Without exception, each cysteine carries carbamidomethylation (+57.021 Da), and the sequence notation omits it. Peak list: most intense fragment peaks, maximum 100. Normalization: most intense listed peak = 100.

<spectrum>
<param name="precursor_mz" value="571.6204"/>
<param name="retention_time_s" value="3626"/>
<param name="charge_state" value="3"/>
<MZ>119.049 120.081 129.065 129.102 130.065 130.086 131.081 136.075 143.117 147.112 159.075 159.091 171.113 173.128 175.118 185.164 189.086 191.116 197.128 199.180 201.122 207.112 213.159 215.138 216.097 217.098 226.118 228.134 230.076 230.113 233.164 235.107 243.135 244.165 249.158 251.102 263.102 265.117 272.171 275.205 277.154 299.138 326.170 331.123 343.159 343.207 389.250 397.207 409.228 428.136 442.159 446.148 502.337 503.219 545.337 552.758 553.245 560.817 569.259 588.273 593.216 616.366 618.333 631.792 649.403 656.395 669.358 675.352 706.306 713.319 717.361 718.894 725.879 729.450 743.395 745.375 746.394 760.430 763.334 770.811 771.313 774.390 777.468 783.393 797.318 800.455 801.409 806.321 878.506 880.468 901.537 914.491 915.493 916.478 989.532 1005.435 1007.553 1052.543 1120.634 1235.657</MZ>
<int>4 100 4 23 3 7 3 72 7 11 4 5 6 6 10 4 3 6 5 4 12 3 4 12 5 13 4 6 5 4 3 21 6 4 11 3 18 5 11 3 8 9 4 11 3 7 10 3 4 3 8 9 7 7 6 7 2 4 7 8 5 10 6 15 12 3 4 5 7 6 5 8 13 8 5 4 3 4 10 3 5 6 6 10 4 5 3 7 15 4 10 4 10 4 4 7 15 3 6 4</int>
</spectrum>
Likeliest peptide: FDTNDIETQFINKK (0.99)
Calculated mass: 1711.8417 Da
Matched intensity: 42%
Bonds covered: 13 of 13
Peak labels: 120.08 -> imm F, 129.10 -> y1-18, 130.09 -> y1-17, 147.11 -> y1, 235.11 -> a2, 263.10 -> b2, 275.21 -> y2, 331.12 -> internal DTN, 343.16 -> internal NDI, 389.25 -> y3, 446.15 -> internal DTND, 502.34 -> y4, 560.82 -> y9(2+), 593.22 -> b5, 618.33 -> y10(2+), 649.40 -> y5, 675.35 -> y11(2+), 706.31 -> b6, 717.36 -> y12-17(2+), 725.88 -> y12(2+), 760.43 -> y6-17, 774.39 -> y13-18(2+), 777.47 -> y6, 783.39 -> y13(2+), 878.51 -> y7, 989.53 -> y8-18, 1007.55 -> y8, 1120.63 -> y9, 1235.66 -> y10

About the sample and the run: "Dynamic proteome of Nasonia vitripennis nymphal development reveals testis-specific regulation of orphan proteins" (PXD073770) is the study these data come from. Derived from Nasonia vitripennis. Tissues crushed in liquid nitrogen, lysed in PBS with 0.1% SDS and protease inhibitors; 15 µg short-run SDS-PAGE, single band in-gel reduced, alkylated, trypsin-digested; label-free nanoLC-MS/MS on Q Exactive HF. The peptides result from digestion with trypsin. What were the spectra measured on? Q Exactive HF.